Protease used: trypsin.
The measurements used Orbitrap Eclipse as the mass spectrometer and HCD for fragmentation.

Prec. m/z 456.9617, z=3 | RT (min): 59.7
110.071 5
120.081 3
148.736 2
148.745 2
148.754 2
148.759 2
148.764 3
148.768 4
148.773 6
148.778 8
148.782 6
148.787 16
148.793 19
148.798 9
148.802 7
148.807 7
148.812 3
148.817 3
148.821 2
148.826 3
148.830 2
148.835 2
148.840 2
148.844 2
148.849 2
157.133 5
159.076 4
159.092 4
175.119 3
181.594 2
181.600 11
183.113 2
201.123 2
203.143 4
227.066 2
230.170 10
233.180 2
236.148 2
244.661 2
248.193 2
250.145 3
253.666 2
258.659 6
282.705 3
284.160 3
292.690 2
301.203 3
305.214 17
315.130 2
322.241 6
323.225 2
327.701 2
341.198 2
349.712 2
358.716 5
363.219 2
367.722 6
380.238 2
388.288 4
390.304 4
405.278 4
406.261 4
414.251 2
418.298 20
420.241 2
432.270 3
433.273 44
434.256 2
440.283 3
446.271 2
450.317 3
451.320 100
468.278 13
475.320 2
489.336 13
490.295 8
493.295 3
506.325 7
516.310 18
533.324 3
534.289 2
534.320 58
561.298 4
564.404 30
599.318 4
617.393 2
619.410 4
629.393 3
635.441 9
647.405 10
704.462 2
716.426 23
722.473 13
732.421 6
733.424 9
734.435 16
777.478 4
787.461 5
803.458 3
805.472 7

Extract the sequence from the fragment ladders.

Precursor neutral mass is 1367.863 Da (m/z 456.9617, charge state 3+).

For the y series, read from the C-terminus and start from water plus a proton (19.018):
y1 451.320: +432.302 = K(+304.21)
y2 564.404: +113.084 = L/I
y3 635.441: +71.037 = A
y4 722.473: +87.032 = S
Mass difference, last y ion to MH+: 646.40 = tentatively R + W, after taking off the terminal +304.21, order unknown

The b-ion series, read from the N-terminus, with a start of 1.007 (one proton):
b1 433.273: +432.266 = Q with the terminal +304.21
b2 534.320: +101.047 = T
b3 647.405: +113.085 = L/I
b4 734.435: +87.030 = S
b5 805.472: +71.037 = A
What is left from the last b ion to MH+ less water: 545.39 = tentatively K(+304.21) + L/I, order unknown

The spectrum is assigned to [+304.2071]-QTLSALK[+304.2071], calculated mass 1367.863 Da. The ladders do not distinguish L from I.

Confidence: confident, 99%
Assignments:
451.320 → y1
534.320 → b2
433.273 → b1
564.404 → y2
716.426 → b4-H2O
516.310 → b2-H2O
305.214 → tag ion
734.435 → b4
722.473 → y4
647.405 → b3
635.441 → y3
805.472 → b5
506.325 → a2
787.461 → b5-H2O
619.410 → a3
405.278 → a1
777.478 → a5
159.076 → int SA
282.705 → y2++
629.393 → b3-H2O
201.123 → int LS
183.113 → int LS-H2O
704.462 → y4-H2O